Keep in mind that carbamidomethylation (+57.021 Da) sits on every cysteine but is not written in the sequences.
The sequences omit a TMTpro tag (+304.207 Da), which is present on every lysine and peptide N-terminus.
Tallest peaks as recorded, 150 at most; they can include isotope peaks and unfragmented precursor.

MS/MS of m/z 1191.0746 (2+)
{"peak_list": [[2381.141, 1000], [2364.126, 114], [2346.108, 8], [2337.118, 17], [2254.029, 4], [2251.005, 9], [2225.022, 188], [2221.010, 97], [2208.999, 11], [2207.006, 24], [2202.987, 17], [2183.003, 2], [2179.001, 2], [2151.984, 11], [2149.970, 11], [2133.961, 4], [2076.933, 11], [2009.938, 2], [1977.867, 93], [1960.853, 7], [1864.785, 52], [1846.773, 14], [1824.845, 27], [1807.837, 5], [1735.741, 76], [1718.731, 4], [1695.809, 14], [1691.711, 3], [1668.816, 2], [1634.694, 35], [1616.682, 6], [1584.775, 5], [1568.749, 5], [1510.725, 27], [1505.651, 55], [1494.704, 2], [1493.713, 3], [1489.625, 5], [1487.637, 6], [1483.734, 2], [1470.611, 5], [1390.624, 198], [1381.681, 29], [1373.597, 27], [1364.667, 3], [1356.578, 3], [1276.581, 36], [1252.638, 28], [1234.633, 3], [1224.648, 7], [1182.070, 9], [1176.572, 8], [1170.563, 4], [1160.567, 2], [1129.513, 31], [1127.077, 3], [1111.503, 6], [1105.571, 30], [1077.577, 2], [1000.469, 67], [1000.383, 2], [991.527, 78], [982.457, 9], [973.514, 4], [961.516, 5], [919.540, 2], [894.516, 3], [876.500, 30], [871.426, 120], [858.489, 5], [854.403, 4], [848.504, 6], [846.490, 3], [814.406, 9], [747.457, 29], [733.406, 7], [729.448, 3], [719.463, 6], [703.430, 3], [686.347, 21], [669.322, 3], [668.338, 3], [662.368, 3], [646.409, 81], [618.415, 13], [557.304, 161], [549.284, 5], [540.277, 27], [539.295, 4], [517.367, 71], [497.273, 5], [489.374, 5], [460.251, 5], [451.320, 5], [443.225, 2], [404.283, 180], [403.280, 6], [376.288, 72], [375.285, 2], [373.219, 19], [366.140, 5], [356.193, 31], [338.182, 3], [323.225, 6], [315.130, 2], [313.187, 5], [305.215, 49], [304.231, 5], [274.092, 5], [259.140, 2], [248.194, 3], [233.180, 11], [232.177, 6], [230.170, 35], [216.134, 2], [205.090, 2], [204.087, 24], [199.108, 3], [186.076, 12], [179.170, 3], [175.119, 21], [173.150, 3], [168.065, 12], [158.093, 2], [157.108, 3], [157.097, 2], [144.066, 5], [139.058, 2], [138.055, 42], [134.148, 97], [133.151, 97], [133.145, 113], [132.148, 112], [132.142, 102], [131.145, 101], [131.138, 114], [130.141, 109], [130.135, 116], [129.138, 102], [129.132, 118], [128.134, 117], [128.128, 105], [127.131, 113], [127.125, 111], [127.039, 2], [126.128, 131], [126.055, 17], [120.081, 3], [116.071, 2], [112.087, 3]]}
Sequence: VLETEN[+0.9840]NFEEGQEPSPTR (0.99)
Elemental formula: C95[13C]7H158N24[15N]2O39; Theoretical neutral mass: 2380.1355 Da; Mass error: -0.4 ppm; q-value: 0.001; Protein: Microtubule-actin cross-linking factor 1 (Macf1, D3ZHV2); Location: 1882-1899; Organism: Rattus norvegicus; Precursor neutral mass: 2380.135 Da; Order not fixed by the main ion series: P16-T17
Annotation:
112.09,immonium R-NH3
120.08,immonium F
126.13,reporter ion
127.13,reporter ion
127.13,reporter ion
128.13,reporter ion
128.13,reporter ion
129.13,reporter ion
129.14,reporter ion
130.14,reporter ion
130.14,reporter ion
131.14,reporter ion
131.15,reporter ion
132.14,reporter ion
132.15,reporter ion
133.15,reporter ion
133.15,reporter ion
134.15,reporter ion
157.11,y1-H2O
158.09,y1-NH3
175.12,y1
199.11,int. PT
259.14,y2-NH3
305.22,whole tag
315.13,int. EGQ
356.19,y3-NH3
373.22,y3
376.29,a1
404.28,b1
443.23,y4-NH3
460.25,y4
489.37,a2
517.37,b2
539.30,y5-H2O
540.28,y5-NH3
557.30,y5
618.42,a3
646.41,b3
668.34,y6-H2O
669.32,y6-NH3
686.35,y6
719.46,a4
729.45,b4-H2O
747.46,b4
814.41,y7
848.50,a5
854.40,y8-NH3
858.49,b5-H2O
871.43,y8
876.50,b5
973.51,b6-H2O
982.46,y9-H2O
991.53,b6
1000.47,y9
1077.58,a7
1105.57,b7
1111.50,y10-H2O
1129.51,y10
1182.07,parent-H2O^2
1224.65,a8
1234.63,b8-H2O
1252.64,b8
1276.58,y11
1364.67,b9-NH3
1373.60,y12-NH3
1381.68,b9
1390.62,y12
1487.64,y13-H2O
1505.65,y13
1510.73,b10
1616.68,y14-H2O
1634.69,y14
1695.81,b12
1735.74,y15
1824.85,b13
1846.77,y16-H2O
1864.79,y16
1960.85,y17-NH3
1977.87,y17
2381.14,parent

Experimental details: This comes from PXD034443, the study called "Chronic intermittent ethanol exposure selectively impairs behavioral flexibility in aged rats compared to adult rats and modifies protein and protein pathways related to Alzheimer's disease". Origin (species): Rattus norvegicus. Sample conditions: material: hippocampus; time: young adult (8 weeks old at start); tmt mix: ethanol gavage and water gavage rats; fraction: 3. The protease here was trypsin. The data come from Q Exactive HF.